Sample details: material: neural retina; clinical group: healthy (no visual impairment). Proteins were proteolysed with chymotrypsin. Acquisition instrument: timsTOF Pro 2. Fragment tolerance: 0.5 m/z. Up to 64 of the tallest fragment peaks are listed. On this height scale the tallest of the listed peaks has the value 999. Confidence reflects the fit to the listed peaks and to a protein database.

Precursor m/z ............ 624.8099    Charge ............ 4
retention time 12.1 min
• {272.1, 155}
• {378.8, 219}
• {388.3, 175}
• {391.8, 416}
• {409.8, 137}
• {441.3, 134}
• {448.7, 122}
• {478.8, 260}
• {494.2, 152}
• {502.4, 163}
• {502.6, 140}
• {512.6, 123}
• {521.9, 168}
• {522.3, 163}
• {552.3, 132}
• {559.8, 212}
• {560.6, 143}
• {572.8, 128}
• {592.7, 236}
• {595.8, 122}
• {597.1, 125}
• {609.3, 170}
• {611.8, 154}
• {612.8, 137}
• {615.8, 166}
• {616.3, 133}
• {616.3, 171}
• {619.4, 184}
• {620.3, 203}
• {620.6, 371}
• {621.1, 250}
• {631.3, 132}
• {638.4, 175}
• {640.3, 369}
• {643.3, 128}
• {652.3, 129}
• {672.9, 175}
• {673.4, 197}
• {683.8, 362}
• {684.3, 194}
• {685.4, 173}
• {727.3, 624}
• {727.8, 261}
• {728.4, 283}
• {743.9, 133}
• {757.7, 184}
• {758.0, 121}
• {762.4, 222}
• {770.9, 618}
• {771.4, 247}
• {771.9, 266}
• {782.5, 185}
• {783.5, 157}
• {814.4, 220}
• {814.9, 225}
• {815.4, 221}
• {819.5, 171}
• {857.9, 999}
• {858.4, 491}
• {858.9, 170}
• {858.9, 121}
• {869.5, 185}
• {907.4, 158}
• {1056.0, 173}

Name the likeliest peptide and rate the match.
PKSKELVSSSSSGSDSDSEVDKKL (0.99)

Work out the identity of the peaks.
y17++	857.9
y14++	727.3
y15++	770.9
b7++	391.8
precursor-H2O++++	620.6
y12++	640.3
y13++	683.8
b9++	478.8
y16++	814.4
b7 or b16++	782.5
b8	869.5
y3	388.3
b12++	609.3
b10++ or b16+++	522.3
y18++	907.4
b4	441.3
b5-H2O	552.3

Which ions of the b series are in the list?
b4, b7, b8, b9 and b12.

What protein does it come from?
Activated RNA polymerase II transcriptional coactivator p15 (SUB1, P53999), residues 2 to 25.